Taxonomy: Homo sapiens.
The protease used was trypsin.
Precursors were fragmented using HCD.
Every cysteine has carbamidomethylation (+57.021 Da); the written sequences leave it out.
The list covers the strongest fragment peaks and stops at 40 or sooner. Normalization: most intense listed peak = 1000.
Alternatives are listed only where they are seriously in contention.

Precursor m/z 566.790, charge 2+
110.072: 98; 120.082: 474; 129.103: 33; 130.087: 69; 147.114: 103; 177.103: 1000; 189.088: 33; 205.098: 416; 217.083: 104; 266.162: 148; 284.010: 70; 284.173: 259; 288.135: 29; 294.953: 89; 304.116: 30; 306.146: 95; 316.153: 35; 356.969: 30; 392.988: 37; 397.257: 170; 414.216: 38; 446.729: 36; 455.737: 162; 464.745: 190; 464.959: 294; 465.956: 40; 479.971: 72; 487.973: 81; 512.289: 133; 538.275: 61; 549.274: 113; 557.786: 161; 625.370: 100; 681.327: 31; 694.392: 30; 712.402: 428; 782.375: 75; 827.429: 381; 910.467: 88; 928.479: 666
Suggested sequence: GFTDSLDLHK
How sure: 99%
Other possibilities: none in contention
Mods: none
Calculated mass: 1131.5560 Da
Explained intensity: 85%
Protein match: Zinc finger protein 230 (ZNF230, Q9UIE0)
Protein positions: 316-325
Taxon: Homo sapiens
Order not shown by the fragments: none
Annotated peaks:
- 110.072: imm. H
- 120.082: imm. F
- 129.103: y1-H2O
- 130.087: y1-NH3
- 147.114: y1
- 177.103: a2
- 189.088: int TD-CO
- 205.098: b2
- 217.083: int TD
- 266.162: y2-H2O
- 284.173: y2
- 288.135: b3-H2O
- 304.116: int TDS
- 306.146: b3
- 316.153: int DSL
- 397.257: y3
- 414.216: y7++
- 455.737: y8-H2O++
- 464.745: y8++
- 512.289: y4
- 538.275: y9++
- 557.786: prec-H2O++
- 625.370: y5
- 694.392: y6-H2O
- 712.402: y6
- 827.429: y7
- 910.467: y8-H2O
- 928.479: y8